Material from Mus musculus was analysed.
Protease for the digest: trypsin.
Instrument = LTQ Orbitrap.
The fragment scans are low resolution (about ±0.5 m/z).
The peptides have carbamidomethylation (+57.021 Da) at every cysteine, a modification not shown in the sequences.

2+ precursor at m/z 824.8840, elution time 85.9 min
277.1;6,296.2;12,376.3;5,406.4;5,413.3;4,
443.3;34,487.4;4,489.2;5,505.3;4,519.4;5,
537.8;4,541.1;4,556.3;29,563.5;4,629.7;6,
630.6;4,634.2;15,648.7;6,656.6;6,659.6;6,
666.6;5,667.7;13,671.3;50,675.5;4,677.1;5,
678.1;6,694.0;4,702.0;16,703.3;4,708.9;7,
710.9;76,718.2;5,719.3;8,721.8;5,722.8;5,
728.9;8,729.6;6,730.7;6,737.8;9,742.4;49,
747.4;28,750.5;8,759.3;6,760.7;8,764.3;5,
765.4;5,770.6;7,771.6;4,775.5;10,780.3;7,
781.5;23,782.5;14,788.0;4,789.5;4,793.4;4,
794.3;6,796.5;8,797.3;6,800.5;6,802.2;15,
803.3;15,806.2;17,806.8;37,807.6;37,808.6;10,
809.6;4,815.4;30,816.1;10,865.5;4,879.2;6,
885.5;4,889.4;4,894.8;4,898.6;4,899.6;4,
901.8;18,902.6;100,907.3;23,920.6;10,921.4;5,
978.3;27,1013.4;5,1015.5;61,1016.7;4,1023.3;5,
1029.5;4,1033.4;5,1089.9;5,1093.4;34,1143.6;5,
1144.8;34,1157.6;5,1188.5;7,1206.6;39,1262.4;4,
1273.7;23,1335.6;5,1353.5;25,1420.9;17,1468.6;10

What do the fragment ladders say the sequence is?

The precursor at m/z 824.8840, charge 2+, has a neutral mass of 1647.753 Da.

y series (read from the C-terminus; start 19.018, water plus a proton):
y2 296.2: +277.2 = a gap, perhaps N + Y
y3 443.3: +147.1 = F
y4 556.3: +113.0 = L/I
y5 671.3: +115.0 = D
y6 742.4: +71.1 = A
y7 902.6: +160.2 = C(+57.02)
y8 1015.5: +112.9 = L/I
y9 1144.8: +129.3 = E
y10 1273.7: +128.9 = E
y11 1420.9: +147.2 = F
Mass difference, last y ion to MH+: 227.9 = a gap, perhaps D + L/I, or E + V, or M + P, or N + N

Take a proton (1.007) as the start and read the b series from the N-terminus:
b? 376.3: +375.3 = a gap, left open
b? 505.3: +129.0 = E
b? 634.2: +128.9 = E
b? 747.4: +113.2 = L/I
b? 907.3: +159.9 = C(+57.02)
b? 978.3: +71.0 = A
b? 1093.4: +115.1 = D
b? 1206.6: +113.2 = L/I
b? 1353.5: +146.9 = F
b? 1468.6: +115.1 = D
Final b -> MH+ less water: 162.2 = a gap, left open

From these steps alone: [227.9 Da]FEELCADLFD[162.2 Da]. Read L as L or I.

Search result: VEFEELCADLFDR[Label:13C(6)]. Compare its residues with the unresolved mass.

227.9 Da is VE, whose residues add up to 228.111.
162.2 Da is R[Label:13C(6)], whose residues add up to 162.121.
The peptide's calculated mass is 1647.755 Da.

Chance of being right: 99%
Annotation:
296.2 → y2
376.3 → b3
443.3 → y3
505.3 → b4
556.3 → y4
634.2 → b5
671.3 → y5
702.0 → y11-H2O^2
710.9 → y11^2
719.3 → a6
742.4 → y6
747.4 → b6
775.5 → y12^2
816.1 → prec-H2O^2
889.4 → b7-H2O
902.6 → y7
907.3 → b7
978.3 → b8
1015.5 → y8
1016.7 → y8+i
1093.4 → b9
1144.8 → y9
1188.5 → b10-H2O
1206.6 → b10
1273.7 → y10
1335.6 → b11-H2O
1353.5 → b11
1420.9 → y11
1468.6 → b12